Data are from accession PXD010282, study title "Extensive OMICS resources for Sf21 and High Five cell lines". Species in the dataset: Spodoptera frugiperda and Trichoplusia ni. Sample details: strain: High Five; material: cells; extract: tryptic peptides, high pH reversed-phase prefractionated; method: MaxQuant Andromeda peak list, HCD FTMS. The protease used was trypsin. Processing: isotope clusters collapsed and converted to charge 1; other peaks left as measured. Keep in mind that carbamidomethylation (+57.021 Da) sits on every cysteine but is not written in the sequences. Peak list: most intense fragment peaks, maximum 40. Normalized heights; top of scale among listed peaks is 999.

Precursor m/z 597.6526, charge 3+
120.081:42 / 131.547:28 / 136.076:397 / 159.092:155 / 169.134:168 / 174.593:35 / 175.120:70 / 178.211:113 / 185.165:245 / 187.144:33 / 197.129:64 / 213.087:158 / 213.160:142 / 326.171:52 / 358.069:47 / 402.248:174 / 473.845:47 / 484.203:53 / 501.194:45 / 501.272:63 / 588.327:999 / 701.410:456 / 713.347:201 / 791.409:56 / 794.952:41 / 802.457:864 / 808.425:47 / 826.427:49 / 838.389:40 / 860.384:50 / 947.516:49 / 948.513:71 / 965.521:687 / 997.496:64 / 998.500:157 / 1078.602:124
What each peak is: 175.120 is y(1) +R | 402.248 is y(3) +NI | 588.327 is y(4) +W | 701.410 is y(5) +L | 802.457 is y(6) +T | 965.521 is y(7) +Y | 1078.602 is y(8) +I | 213.160 is b(2) +VL | 501.272 is b(5) +SSN | 713.347 is b(7) +PD | 826.427 is b(8) +I | 947.516 is y(7)-H2O | 808.425 is b(8)-H2O | 185.165 is a(2) | 213.087 is int PD | 326.171 is int PDI | 136.076 is imm Y | 159.092 is imm W
Leading candidate: VLSSNPDIYTLWNIR
ID confidence: 99%
Not ruled out: none found
Elemental formula: C82H127N21O24
Calculated mass: 1789.9363 Da
Cleavages seen: 9 of 14
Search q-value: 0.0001